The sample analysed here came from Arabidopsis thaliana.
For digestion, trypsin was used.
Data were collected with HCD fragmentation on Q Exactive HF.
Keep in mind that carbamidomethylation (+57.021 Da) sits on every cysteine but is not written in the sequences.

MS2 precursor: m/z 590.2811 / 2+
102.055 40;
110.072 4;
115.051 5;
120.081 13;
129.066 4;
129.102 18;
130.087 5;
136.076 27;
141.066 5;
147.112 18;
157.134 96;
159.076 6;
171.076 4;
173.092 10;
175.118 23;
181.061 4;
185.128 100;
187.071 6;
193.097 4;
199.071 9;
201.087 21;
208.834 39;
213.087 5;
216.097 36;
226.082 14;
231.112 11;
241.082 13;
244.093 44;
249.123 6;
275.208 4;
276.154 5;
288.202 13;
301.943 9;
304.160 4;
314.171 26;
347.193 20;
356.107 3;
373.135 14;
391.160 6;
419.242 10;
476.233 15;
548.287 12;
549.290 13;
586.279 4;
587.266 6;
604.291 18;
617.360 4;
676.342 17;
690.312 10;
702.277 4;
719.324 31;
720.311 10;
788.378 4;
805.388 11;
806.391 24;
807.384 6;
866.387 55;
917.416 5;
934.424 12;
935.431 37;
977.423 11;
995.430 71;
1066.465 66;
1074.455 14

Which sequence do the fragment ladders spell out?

With m/z 590.2811 and charge 2+, the precursor has a neutral mass of 1178.548 Da.

y ions: C-terminus first, starting mass water plus a proton (19.018):
y1 147.112: +128.094 = K
y2 276.154: +129.042 = E
y3 347.193: +71.039 = A
y4 476.233: +129.040 = E
y5 604.291: +128.058 = Q
y6 719.324: +115.033 = D
y7 866.387: +147.063 = F
y8 995.430: +129.043 = E
y9 1066.465: +71.035 = A
Mass difference, last y ion to MH+: 113.09 = L/I

The b series is read from the N-terminus and starts from a proton (1.007):
b2 185.128: +184.121 = a gap (could be A + L/I, in either order)
b3 314.171: +129.043 = E

For the matched peptide, IAEFDQEAEK, the calculated mass is 1178.546 Da. The mass differences alone cannot distinguish L from I.

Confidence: 99%
Fragment assignments: 147.11 y1, 276.15 y2, 347.19 y3, 476.23 y4, 604.29 y5, 719.32 y6, 866.39 y7, 995.43 y8, 1066.47 y9, 185.13 b2, 314.17 b3, 129.10 y1-H2O, 130.09 y1-NH3, 586.28 y5-H2O, 587.27 y5-NH3, 977.42 y8-H2O, 157.13 a2, 173.09 int. AE-CO, 201.09 int. AE, 391.16 int. FDQ, 102.06 imm E, 120.08 imm F
Further peaks fit a co-eluting peptide: NEEEQEMLR [z=2] - 175.12 y1, 244.09 b2, 288.20 y2, 373.14 b3, 419.24 y3, 548.29 y4, 676.34 y5, 805.39 y6, 934.42 y7